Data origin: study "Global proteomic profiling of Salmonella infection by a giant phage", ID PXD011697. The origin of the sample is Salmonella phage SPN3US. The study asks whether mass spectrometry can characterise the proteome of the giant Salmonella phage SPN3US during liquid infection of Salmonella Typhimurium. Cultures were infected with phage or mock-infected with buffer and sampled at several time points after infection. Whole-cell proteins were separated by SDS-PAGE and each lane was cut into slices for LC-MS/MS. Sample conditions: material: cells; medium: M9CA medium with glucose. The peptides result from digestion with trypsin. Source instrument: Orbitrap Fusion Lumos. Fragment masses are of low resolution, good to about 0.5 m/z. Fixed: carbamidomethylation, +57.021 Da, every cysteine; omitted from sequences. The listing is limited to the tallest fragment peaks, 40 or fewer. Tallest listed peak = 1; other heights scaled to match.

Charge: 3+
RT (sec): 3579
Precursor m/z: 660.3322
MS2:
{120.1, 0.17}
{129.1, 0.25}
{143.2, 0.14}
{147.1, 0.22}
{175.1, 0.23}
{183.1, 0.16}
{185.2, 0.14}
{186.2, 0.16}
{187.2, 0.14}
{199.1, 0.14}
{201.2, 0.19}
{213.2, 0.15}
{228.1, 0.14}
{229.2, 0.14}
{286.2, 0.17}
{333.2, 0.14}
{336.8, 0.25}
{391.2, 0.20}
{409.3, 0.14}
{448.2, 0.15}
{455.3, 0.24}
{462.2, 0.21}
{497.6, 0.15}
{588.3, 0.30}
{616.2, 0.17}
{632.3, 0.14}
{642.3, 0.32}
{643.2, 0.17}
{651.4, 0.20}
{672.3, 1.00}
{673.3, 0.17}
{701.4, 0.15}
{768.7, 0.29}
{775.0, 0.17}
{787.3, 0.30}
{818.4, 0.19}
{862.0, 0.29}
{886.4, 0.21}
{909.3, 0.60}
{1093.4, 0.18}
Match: VGTGHGDAVDIAVDPIEGTR 0.90
Modifications: none
Bonds covered: 7 of 19
Order not shown by the fragments: V1-D10, I11-A12, P15-I16, G18-T19
Annotated peaks: 175.1 [y1], 333.2 [y3], 336.8 [y6^2+], 455.3 [b10^2+], 462.2 [y4], 672.3 [y6], 673.3 [y6 isotope], 787.3 [y7], 886.4 [y8], 909.3 [b10], 1093.4 [b12]